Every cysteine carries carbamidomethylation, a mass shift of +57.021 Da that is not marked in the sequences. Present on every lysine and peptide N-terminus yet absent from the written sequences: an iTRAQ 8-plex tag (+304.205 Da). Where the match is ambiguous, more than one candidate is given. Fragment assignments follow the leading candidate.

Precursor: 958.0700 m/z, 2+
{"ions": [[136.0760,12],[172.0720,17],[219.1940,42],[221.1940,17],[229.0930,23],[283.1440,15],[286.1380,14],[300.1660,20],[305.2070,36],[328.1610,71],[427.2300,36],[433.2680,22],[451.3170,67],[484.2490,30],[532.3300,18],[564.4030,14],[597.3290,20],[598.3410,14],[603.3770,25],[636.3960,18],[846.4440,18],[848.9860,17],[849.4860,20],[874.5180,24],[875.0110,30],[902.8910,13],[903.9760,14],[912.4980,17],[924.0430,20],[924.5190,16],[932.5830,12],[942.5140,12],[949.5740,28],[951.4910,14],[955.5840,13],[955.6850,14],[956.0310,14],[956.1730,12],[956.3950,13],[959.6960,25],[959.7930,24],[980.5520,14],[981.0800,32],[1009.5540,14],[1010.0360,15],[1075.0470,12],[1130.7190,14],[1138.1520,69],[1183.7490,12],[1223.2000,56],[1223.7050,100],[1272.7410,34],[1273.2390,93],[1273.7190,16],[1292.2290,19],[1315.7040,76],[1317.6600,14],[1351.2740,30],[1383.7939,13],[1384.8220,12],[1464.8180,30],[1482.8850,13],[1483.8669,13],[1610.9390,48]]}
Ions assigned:
  451.3170 y1 +K
  564.4030 y2 +L
  1383.7939 y9
  1482.8850 y10 +V
  433.2680 b1 +Q
  532.3300 b2 +V
  603.3770 b3 +A
  1464.8180 b10
  949.5740 precursor-17(2+)
  136.0760 imm(Y)
ID: QVAEYLETLLK
Probability correct: 90%
Modified residues: only the fixed ones | Molecular formula: C74[13C]14H147N19[15N]2O25 | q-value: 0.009 | From protein: Heat shock protein Hsp90 (HSP90, B7GEF7) | Taxon: Phaeodactylum tricornutum | Observed mass: 1914.125 Da | Residues whose order the peaks leave open: E4-L9

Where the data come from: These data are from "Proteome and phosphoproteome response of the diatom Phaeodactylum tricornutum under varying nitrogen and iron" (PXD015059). Organism(s): Phaeodactylum tricornutum. The peptides come from proteins digested with trypsin. Instrument of acquisition: LTQ Orbitrap Velos.